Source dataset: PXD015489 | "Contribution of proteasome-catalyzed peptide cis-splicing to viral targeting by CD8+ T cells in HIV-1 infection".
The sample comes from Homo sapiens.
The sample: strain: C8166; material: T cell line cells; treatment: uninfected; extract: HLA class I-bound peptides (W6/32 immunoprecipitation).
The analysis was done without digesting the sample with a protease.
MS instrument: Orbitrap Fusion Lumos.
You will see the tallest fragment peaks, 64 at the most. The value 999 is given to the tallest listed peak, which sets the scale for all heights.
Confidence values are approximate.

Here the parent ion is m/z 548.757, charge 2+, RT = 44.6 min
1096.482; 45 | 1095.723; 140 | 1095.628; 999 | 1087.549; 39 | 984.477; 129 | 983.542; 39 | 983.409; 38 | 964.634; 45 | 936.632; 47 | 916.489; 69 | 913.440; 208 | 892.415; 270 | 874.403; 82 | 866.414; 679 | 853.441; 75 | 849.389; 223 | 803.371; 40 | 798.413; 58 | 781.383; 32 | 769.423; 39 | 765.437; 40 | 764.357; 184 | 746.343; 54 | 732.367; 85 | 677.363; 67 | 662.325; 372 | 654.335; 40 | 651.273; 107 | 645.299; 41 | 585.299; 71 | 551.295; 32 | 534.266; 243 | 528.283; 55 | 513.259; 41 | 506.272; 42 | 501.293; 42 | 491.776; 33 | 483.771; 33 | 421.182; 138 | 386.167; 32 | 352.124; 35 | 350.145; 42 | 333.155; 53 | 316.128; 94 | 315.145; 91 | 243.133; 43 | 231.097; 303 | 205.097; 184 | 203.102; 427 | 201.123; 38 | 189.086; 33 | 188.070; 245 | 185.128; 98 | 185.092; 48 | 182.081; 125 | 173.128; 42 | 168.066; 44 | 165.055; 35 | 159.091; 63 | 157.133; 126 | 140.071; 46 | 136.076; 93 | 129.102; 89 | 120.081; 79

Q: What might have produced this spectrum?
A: TEPDHAIQW
P(correct): 99%
Lower-ranked matches: none close

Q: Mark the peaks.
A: y1 (205.097) | y2 (333.155) | y5 (654.335) | y7 (866.414) | b2 (231.097) | b6 (651.273) | b7 (764.357) | b8 (892.415) | y2-18 (315.145) | y2-17 (316.128) | y7-17 (849.389) | b7-18 (746.343) | b8-18 (874.403) | a2 (203.102) | internal PDH (350.145) | internal PDHA (421.182) | internal PDHAI (534.266) | internal PDHAIQ (662.325) | W immonium (159.091)

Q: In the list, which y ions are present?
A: y1, y2, y5 and y7.

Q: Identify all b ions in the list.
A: b2, b6, b7 and b8.

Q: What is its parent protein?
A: CCR4-NOT transcription complex subunit 11 (CNOT11, Q9UKZ1), residues 304 to 312.

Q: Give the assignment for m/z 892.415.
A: The signal at m/z 892.415 is annotated b8: the first 8 residues (TEPDHAIQ), charge 1+.